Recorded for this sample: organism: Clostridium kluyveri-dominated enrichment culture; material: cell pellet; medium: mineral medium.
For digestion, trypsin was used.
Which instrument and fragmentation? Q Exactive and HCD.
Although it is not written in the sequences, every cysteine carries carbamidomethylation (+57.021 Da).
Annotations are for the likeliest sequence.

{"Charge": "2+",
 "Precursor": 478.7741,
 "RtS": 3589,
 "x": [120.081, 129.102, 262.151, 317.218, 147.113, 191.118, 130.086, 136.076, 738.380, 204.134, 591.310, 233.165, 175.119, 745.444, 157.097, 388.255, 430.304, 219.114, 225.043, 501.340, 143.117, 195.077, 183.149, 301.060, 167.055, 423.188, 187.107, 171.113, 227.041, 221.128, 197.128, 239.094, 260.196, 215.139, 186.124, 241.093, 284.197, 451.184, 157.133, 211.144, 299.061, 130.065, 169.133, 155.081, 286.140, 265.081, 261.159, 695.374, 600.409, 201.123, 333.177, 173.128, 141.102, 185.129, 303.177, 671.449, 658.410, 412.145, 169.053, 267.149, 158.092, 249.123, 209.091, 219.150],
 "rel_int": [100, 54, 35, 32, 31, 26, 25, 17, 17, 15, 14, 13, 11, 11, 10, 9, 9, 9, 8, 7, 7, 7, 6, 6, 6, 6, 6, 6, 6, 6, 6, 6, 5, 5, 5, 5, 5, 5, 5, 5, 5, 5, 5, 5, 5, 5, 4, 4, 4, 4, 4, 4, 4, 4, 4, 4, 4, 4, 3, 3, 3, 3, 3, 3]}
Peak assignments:
  147.113 y1 +K
  260.196 y2 +I
  317.218 y3 +G
  430.304 y4 +L
  658.410 y6 +DI
  745.444 y7 +S
  129.102 y1-18
  130.086 y1-17
  195.077 b2-17
ID: NPSDILGIK
Confidence: 99%
PTMs: none; Monoisotopic mass: 955.5338 Da; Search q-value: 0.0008; Order not shown by the fragments: N1-P2, D4-I5